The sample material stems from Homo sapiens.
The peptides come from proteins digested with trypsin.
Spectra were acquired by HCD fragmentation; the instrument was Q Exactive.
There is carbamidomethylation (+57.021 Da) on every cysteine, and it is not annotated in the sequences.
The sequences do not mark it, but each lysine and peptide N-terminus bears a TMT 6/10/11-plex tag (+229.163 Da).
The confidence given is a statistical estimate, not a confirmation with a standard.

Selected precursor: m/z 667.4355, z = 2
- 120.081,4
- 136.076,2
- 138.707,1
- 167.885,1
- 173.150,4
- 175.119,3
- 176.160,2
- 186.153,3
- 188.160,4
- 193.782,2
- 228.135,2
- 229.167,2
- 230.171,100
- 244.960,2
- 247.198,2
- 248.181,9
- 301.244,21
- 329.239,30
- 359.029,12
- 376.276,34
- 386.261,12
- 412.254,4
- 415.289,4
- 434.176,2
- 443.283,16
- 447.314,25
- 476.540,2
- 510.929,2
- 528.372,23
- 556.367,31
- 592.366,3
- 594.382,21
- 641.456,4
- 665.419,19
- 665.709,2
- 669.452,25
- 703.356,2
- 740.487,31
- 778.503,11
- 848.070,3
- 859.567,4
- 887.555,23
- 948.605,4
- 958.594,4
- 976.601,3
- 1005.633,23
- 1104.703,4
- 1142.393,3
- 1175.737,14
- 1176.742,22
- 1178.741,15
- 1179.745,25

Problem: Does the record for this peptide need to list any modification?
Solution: No, none to report.

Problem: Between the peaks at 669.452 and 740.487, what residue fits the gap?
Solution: Between the peaks lies a gap of 71.035, matching alanine (A), for which the residue mass is 71.037.

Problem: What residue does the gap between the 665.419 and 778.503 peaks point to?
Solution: Subtraction gives 113.084, which matches the residue mass of leucine or isoleucine (L/I) (113.084).

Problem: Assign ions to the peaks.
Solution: 230.171 -> cleaved tag, 376.276 -> y1+, 556.367 -> b4+, 740.487 -> b6+, 329.239 -> b1+, 447.314 -> y2+, 669.452 -> b5+, 1005.633 -> y8+, 528.372 -> a4+, 887.555 -> b7+, 301.244 -> a1+, 594.382 -> y3+, 665.419 -> y4+, 443.283 -> b3+, 386.261 -> b2+, 778.503 -> y5+, 958.594 -> b8+, 120.081 -> imm F, 948.605 -> y7+, 641.456 -> a5+, 415.289 -> a3+, 859.567 -> a7+, 228.135 -> internal GGL

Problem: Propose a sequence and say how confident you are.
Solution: VGGLLAFAK, probability 99%

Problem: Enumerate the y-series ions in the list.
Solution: y1, y2, y3, y4, y5, y7 and y8.

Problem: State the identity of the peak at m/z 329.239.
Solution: The peak at m/z 329.239 comes from b1+, that is, the first residue (V), charge 1+.